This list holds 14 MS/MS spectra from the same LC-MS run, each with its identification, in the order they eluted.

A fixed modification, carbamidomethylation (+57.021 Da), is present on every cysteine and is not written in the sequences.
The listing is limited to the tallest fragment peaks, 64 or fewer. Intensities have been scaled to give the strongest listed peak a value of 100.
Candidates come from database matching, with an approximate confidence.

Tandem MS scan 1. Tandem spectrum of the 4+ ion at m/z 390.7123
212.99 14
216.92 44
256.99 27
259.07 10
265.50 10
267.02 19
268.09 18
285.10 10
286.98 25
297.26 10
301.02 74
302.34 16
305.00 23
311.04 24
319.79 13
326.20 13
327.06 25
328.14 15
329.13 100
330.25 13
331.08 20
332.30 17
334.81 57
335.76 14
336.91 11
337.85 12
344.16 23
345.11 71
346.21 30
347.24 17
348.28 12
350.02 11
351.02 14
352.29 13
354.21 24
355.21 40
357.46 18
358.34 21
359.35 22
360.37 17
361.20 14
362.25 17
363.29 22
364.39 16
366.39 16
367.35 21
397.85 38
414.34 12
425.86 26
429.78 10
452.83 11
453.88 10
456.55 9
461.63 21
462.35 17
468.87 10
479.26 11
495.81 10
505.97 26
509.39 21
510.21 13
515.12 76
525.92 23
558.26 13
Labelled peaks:
ion	m/z
b2	285.10
y6++	329.13
y7++	397.85
y9++	525.92
Peptide: QRPQQQHGARPTR (near certain, 99%)
Modified residues: none; Calculated monoisotopic mass: 1558.8189 Da; Bonds covered: 4 of 12; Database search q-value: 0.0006

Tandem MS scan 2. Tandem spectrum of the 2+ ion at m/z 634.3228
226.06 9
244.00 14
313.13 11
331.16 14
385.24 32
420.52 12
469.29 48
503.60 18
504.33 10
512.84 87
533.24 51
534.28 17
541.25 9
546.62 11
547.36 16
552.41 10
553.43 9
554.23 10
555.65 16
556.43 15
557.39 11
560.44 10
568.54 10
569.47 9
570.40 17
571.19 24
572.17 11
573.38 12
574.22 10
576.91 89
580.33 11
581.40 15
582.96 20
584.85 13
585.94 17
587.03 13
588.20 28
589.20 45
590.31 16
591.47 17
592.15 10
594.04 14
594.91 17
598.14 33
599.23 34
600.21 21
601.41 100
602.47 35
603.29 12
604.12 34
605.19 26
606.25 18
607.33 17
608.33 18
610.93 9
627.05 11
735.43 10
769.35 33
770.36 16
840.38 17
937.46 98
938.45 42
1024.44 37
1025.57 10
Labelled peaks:
ion	m/z
b2-H2O	226.06
b2	244.00
b3-H2O	313.13
b3	331.16
y7++	385.24
y9++	469.29
y10++	512.84
y5	533.24
y5 isotope	534.28
y11++	576.91
b7	735.43
y7	769.35
y7 isotope	770.36
y8	840.38
y9	937.46
y9 isotope	938.45
y10	1024.44
y10 isotope	1025.57
Peptide: DKSPAHVSEAAR (near certain, 99%)
Modified residues: none; Calculated monoisotopic mass: 1266.6317 Da; Bonds covered: 6 of 11; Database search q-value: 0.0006

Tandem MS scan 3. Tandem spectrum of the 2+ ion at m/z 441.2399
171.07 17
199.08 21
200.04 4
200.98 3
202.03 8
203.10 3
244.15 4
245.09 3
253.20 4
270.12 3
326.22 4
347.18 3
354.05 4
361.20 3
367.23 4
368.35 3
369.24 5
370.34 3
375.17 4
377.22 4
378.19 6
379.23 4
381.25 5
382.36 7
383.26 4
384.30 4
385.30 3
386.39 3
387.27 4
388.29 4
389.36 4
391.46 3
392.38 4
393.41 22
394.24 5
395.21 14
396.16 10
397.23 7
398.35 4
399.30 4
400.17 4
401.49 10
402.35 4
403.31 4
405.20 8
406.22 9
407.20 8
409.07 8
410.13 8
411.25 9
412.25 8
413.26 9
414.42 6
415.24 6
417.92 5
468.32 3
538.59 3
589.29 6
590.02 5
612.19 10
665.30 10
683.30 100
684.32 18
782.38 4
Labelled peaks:
ion	m/z
a2	171.07
b2	199.08
b3	270.12
y5	612.19
y6-H2O	665.30
y6	683.30
y6 isotope	684.32
y7	782.38
Peptide: VVATNYSK (very likely, 95%)
Modified residues: none; Calculated monoisotopic mass: 880.4654 Da; Bonds covered: 3 of 7; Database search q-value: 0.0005

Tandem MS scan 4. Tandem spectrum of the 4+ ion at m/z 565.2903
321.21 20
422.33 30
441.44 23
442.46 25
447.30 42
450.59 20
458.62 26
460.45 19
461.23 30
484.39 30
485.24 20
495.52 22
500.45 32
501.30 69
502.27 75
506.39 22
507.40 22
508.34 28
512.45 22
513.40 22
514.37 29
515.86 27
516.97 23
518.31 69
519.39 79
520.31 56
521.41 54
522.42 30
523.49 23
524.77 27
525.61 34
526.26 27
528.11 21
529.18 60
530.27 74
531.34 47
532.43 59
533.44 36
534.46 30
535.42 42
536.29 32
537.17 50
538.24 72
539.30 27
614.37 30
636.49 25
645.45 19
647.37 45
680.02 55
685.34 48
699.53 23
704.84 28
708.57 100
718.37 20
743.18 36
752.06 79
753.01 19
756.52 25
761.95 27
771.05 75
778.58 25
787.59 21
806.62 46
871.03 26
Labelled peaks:
ion	m/z
b9++	422.33
y4	447.30
y5	518.31
y17+++	525.61
b5-NH3	526.26
b6	614.37
y13++	636.49
y6	647.37
y14++	680.02
b7	685.34
y15++	708.57
y7	718.37
y16++	752.06
b8	756.52
b17++	771.05
y17++	787.59
b18++	806.62
b19++	871.03
Peptide: KDVEAAAASGSARPSAAAEAAQTK (near certain, 99%)
Modified residues: none; Calculated monoisotopic mass: 2257.1299 Da; Bonds covered: 10 of 23; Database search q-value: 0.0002

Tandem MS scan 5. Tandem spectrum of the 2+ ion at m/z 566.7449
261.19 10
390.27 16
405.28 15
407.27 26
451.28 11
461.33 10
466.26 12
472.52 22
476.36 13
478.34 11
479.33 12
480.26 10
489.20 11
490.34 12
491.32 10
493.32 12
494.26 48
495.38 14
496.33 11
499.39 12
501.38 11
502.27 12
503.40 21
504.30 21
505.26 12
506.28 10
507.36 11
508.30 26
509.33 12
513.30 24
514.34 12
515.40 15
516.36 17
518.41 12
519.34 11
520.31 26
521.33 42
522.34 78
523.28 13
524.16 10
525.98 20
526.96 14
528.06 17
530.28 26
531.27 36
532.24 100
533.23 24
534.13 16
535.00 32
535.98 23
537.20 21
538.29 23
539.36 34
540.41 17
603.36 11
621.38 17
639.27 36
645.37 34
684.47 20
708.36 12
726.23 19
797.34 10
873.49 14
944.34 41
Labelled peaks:
ion	m/z
y4	407.27
y5	494.26
y5 isotope	495.38
b6	639.27
b7	726.23
b8	797.34
b9	944.34
Peptide: YESSTASAM(ox)VA (very likely, 90%)
Modified residues: oxidation on M9; Calculated monoisotopic mass: 1131.4754 Da; Bonds covered: 4 of 10; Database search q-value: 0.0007

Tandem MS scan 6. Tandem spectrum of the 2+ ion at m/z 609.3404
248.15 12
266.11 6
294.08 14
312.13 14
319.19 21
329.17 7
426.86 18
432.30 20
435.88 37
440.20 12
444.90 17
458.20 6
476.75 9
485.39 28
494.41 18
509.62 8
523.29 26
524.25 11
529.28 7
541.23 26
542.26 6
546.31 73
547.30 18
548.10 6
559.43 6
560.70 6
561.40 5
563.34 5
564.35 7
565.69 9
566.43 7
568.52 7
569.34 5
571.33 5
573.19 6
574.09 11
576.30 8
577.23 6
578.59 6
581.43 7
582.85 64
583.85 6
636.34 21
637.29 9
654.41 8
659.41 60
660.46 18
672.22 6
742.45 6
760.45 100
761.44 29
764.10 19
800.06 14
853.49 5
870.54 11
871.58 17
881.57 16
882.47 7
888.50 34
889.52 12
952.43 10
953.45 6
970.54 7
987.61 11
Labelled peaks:
ion	m/z
y2	248.15
b3-H2O	312.13
y3	319.19
y4	432.30
y8-H2O++	435.88
b4-H2O	440.20
y8++	444.90
b4	458.20
y9++	494.41
y5-NH3	529.28
b5-H2O	541.23
y5	546.31
y5 isotope	547.30
b6-H2O	654.41
y6	659.41
y6 isotope	660.46
b6	672.22
y7-H2O	742.45
y7	760.45
y7 isotope	761.44
y8-H2O	870.54
y8	888.50
y8 isotope	889.52
b9-H2O	952.43
y9	987.61
Peptide: ETVQTLNLATK (near certain, 99%)
Modified residues: none; Calculated monoisotopic mass: 1216.6663 Da; Bonds covered: 8 of 10; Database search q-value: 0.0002

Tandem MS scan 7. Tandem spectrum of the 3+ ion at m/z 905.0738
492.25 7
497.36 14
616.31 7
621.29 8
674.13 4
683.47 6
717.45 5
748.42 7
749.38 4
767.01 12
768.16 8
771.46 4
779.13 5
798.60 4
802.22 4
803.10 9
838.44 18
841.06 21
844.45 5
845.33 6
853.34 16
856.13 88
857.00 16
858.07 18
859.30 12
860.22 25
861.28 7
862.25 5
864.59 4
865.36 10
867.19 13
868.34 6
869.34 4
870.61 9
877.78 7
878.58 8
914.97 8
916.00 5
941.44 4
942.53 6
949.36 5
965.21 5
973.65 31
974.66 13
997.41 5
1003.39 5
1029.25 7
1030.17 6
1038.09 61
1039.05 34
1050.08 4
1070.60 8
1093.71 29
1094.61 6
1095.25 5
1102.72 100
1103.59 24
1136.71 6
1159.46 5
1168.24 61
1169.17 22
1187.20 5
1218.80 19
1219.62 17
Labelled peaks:
ion	m/z
b5-H2O	492.25
y4	497.36
b6-H2O	621.29
y6	683.47
y14++	767.01
y8-NH3	838.44
b16++	856.13
b8-H2O	865.36
y23+++	867.19
y18++	973.65
y19++	1038.09
y20-H2O++	1093.71
y20++	1102.72
y21++	1168.24
y22++	1218.80
Peptide: GGYTMEEDLNATSLNDM(ox)GDSVPKPR (near certain, 99%)
Modified residues: oxidation on M17; Calculated monoisotopic mass: 2712.2007 Da; Bonds covered: 10 of 24; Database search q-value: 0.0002

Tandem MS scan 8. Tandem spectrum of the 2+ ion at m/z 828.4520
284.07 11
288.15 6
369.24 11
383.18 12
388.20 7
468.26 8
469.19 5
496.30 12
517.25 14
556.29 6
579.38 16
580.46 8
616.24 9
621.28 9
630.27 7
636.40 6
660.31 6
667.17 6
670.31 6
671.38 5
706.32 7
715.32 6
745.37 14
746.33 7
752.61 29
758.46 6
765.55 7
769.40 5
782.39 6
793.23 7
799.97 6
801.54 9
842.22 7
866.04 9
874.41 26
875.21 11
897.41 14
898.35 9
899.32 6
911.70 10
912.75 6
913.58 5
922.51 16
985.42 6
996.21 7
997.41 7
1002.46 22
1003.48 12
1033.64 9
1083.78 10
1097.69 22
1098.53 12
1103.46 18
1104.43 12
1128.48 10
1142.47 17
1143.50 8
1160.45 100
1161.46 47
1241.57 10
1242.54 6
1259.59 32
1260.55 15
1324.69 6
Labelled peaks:
ion	m/z
b3	284.07
a4	369.24
y4	388.20
a5	468.26
b5	496.30
y5	517.25
y6	616.24
y12-H2O++	621.28
y12++	630.27
b7-H2O	636.40
y14++	715.32
y7	745.37
y7 isotope	746.33
b8-NH3	765.55
b8	782.39
y8	874.41
y8 isotope	875.21
y9-NH3	985.42
y9	1002.46
y9 isotope	1003.48
y10	1103.46
y10 isotope	1104.43
y11-H2O	1142.47
y11	1160.45
y11 isotope	1161.46
y12-H2O	1241.57
y12	1259.59
y12 isotope	1260.55
Peptide: ILGLVGTQEEVEAAAR (near certain, 99%)
Modified residues: none; Calculated monoisotopic mass: 1654.8890 Da; Bonds covered: 11 of 15; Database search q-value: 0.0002

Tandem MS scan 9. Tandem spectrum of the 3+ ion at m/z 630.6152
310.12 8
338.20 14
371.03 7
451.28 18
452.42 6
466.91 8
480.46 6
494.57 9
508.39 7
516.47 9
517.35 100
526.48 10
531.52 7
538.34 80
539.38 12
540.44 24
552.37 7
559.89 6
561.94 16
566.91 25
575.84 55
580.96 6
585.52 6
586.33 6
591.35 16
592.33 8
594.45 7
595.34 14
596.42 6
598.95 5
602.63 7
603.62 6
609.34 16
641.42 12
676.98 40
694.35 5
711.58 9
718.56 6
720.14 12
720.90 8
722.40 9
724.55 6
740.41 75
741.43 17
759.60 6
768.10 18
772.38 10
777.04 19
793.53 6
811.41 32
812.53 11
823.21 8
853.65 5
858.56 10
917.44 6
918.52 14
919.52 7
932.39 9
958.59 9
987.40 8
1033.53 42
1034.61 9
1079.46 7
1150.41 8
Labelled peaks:
ion	m/z
y2	338.20
y3	451.28
y3 isotope	452.42
b8++	466.91
y4	538.34
y4 isotope	539.38
b9++	540.44
y9++	559.89
b10-H2O++	566.91
b10++	575.84
y5-H2O	591.35
y10++	595.34
y5	609.34
b11++	641.42
b12++	676.98
b13-H2O++	711.58
b13++	720.14
y6	740.41
y6 isotope	741.43
b14-H2O++	768.10
b7	772.38
b14++	777.04
y7	811.41
y7 isotope	812.53
b15++	858.56
b8	932.39
y8	958.59
b9	1079.46
b10	1150.41
Peptide: EYHVGDACFAMASLYR (near certain, 99%)
Modified residues: only the fixed ones; Calculated monoisotopic mass: 1888.8236 Da; Bonds covered: 10 of 15; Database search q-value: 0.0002

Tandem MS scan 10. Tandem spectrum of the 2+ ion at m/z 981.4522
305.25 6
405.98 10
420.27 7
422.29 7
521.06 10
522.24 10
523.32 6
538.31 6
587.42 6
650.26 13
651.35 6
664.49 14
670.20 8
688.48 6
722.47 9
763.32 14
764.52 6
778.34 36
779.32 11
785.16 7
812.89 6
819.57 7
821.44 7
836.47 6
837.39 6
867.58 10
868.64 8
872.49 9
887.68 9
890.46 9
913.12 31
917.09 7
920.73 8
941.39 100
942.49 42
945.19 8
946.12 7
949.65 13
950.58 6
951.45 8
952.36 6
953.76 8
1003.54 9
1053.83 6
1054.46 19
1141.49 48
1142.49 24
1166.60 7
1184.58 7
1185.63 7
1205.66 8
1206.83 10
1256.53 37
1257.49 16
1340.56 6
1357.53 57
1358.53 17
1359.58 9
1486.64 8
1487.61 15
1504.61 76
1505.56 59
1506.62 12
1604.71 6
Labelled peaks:
ion	m/z
y3	305.25
y4	420.27
b6-H2O	587.42
b7-H2O	688.48
y7	778.34
y7 isotope	779.32
b8	821.44
b9-H2O	890.46
y8	941.39
y8 isotope	942.49
b10-H2O	1003.54
y9	1054.46
y10	1141.49
y10 isotope	1142.49
b11-H2O	1166.60
b11	1184.58
b11 isotope	1185.63
y11	1256.53
y11 isotope	1257.49
y12-NH3	1340.56
y12	1357.53
y12 isotope	1358.53
y13-H2O	1486.64
y13-NH3	1487.61
y13	1504.61
y13 isotope	1505.56
Peptide: IGTSVFTDSLYNDEDASK (near certain, 99%)
Modified residues: none; Calculated monoisotopic mass: 1960.8902 Da; Bonds covered: 9 of 17; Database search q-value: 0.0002

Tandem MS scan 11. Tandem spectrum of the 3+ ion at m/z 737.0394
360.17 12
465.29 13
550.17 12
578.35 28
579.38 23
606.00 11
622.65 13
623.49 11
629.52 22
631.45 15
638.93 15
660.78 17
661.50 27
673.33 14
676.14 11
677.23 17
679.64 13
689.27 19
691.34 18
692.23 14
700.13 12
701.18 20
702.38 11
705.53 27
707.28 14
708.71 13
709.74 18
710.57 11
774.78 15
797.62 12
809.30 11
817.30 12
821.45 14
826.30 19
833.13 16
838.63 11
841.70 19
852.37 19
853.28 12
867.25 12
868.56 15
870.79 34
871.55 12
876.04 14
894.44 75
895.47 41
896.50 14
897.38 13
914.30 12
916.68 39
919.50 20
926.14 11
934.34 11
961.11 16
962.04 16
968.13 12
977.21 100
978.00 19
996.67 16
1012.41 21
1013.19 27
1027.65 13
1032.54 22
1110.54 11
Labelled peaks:
ion	m/z
y4	360.17
b13++	679.64
y7	689.27
y13++	691.34
y8	852.37
y8 isotope	853.28
b16++	876.04
b17-H2O++	916.68
b18++	961.11
y18++	977.21
b19++	996.67
y19++	1012.41
y10	1110.54
Peptide: NAAPPLYTVTAEEYETVAAAK (very likely, 90%)
Modified residues: none; Calculated monoisotopic mass: 2208.0950 Da; Bonds covered: 10 of 20; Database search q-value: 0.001

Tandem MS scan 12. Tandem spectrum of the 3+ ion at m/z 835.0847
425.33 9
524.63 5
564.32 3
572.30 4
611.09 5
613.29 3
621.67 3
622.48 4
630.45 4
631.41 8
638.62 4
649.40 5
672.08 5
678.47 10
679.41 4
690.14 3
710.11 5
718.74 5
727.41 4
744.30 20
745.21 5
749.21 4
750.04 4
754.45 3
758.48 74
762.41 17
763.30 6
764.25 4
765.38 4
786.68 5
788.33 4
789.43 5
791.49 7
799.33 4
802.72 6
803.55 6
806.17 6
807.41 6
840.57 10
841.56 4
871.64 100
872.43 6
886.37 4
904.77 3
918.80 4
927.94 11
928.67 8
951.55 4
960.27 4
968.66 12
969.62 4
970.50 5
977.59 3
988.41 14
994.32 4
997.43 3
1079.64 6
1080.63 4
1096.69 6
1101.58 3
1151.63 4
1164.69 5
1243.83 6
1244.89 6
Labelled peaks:
ion	m/z
b6-H2O	631.41
b6	649.40
y5	678.47
y5 isotope	679.41
y13++	710.11
b7-H2O	744.30
b7-H2O isotope	745.21
y14++	758.48
b7	762.41
b7 isotope	763.30
y6	791.49
y16++	871.64
y17++	927.94
b9-H2O	970.50
y8	977.59
b9	988.41
y10	1151.63
Peptide: TIM(ox)DTALPEPPGISSDALDFIQR (very likely, 90%)
Modified residues: oxidation on M3; Calculated monoisotopic mass: 2502.2312 Da; Bonds covered: 8 of 22; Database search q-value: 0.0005

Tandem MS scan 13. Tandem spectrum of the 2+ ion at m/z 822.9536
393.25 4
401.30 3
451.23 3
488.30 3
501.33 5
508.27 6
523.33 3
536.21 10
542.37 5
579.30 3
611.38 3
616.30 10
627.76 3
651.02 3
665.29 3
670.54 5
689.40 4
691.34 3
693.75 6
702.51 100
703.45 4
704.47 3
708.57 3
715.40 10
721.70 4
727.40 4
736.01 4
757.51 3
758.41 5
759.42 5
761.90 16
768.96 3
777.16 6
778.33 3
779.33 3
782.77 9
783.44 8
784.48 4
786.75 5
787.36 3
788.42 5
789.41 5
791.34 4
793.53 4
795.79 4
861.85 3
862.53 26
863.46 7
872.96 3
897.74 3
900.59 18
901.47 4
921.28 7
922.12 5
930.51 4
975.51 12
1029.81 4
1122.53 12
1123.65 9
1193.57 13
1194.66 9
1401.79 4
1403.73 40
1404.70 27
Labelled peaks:
ion	m/z
y8++	488.30
y4	501.33
b5	523.33
y5	616.30
y12++	702.51
y6	715.40
b7	783.44
b7 isotope	784.48
y7	862.53
y7 isotope	863.46
b8	930.51
y8	975.51
y9	1122.53
y9 isotope	1123.65
y10	1193.57
y10 isotope	1194.66
b12	1401.79
y12	1403.73
y12 isotope	1404.70
Peptide: LQPIAFLFVDQEPK (near certain, 99%)
Modified residues: none; Calculated monoisotopic mass: 1643.8923 Da; Bonds covered: 9 of 13; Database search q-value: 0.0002

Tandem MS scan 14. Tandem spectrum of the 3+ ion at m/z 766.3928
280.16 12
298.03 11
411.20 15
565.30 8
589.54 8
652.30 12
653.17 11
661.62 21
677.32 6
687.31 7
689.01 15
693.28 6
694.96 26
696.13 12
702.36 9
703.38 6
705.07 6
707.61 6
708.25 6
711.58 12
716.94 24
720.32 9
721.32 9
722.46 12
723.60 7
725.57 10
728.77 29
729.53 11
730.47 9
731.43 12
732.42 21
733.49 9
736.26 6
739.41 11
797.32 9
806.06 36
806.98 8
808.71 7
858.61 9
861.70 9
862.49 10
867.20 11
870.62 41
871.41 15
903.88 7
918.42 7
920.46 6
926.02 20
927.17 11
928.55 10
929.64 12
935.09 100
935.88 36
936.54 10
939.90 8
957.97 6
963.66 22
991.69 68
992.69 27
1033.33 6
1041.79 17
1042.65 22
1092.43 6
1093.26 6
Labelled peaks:
ion	m/z
b4-H2O	411.20
y5	565.30
y10++	589.54
y17+++	661.62
b6	687.31
y12++	689.01
y13++	732.42
y14++	806.06
b15++	867.20
y15++	870.62
y16++	935.09
b17-H2O++	957.97
y17++	991.69
Peptide: (ac)-ATTLEEFSAKLDRLDAEFAK (near certain, 99%)
Modified residues: acetylation on the N-terminus; Calculated monoisotopic mass: 2296.1587 Da; Bonds covered: 8 of 19; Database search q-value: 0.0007

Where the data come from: Sample organism: Trypanosoma cruzi Dm28c. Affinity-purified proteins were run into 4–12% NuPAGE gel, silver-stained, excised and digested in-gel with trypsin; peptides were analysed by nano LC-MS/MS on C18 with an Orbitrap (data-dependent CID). Conditions of this sample: strain: Dm28c; genotype: wild type. Digestion: trypsin. Instrument for these spectra: LTQ Orbitrap XL ETD. Fragment masses are of low resolution, good to about 0.5 m/z.